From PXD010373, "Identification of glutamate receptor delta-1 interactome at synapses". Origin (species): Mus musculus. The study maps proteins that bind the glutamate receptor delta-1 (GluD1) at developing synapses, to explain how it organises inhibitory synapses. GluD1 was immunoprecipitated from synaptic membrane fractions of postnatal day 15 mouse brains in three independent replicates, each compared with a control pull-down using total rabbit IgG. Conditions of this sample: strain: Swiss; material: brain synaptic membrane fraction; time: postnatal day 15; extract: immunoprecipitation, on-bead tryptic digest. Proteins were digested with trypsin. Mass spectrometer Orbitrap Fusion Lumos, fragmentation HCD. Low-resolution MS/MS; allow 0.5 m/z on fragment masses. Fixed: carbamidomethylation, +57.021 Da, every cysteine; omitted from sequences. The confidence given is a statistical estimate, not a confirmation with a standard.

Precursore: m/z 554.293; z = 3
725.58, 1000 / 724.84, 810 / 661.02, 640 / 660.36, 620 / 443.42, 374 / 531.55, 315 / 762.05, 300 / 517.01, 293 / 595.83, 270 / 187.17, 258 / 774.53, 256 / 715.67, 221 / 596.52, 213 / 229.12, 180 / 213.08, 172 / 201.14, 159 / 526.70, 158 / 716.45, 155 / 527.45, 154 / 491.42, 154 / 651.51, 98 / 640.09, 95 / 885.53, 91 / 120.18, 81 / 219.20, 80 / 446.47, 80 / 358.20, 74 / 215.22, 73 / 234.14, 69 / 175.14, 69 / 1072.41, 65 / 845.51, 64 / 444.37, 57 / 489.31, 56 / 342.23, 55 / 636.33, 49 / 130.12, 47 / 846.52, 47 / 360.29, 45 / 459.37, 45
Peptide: (ac)-AVEEEGLRVFQSVR
Estimated probability: 99%
Modified residues: acetylation on the N-terminus
Theoretical neutral mass: 1659.8580 Da
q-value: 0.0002
From protein: Ras GTPase-activating protein 3 (Rasa3, Q60790)
Measured neutral mass: 1659.857 Da
Residues the ladder does not order: G6-L7, R8-V9, Q11-V13
Ion assignments: y12++ = 724.84, y11++ = 660.36, y9++ = 531.55, y13+++ = 517.01, y10++ = 595.83, y13++ = 774.53, b2+ = 213.08, imm(F) = 120.18, y7++ = 446.47, y1+ = 175.14, y4+ = 489.31, b3+ = 342.23, y5+ = 636.33